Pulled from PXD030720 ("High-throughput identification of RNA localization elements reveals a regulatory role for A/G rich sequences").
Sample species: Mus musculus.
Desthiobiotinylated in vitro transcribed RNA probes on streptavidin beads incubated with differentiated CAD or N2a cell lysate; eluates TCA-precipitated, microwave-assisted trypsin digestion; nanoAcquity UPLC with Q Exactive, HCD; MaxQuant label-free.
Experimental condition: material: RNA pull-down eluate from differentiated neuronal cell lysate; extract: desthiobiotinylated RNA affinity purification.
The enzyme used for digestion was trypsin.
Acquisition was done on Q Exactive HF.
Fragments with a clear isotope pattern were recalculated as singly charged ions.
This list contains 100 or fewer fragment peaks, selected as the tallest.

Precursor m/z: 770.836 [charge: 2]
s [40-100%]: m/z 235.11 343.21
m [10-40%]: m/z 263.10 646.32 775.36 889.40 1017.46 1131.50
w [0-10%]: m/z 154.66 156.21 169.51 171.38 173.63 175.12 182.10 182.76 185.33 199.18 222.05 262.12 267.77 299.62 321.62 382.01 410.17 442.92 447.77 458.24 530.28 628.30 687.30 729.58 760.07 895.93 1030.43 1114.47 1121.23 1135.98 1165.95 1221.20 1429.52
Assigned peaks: y3 at 343.21, a2 at 235.11, y8 at 889.40, b2 at 263.10, y10 at 1131.50, y6 at 646.32, y7 at 775.36, y9 at 1017.46, y1 at 175.12, int. FN at 262.12, y4 at 458.24, y10-NH3 at 1114.47, y6-H2O at 628.30, b3 at 410.17
Likeliest peptide: DFFNQNETSDPAR (near certain)
Mods: none | Monoisotopic mass: 1539.6590 Da | Share of listed intensity explained: 74% | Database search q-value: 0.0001 | Protein match: Probable ATP-dependent RNA helicase DHX35 (Dhx35, A2ACQ1) | Protein positions: 218-230 | Taxon: Mus musculus | Observed mass: 1539.657 Da | Stretches of unproven order: D1-F2, T8-S9, P11-A12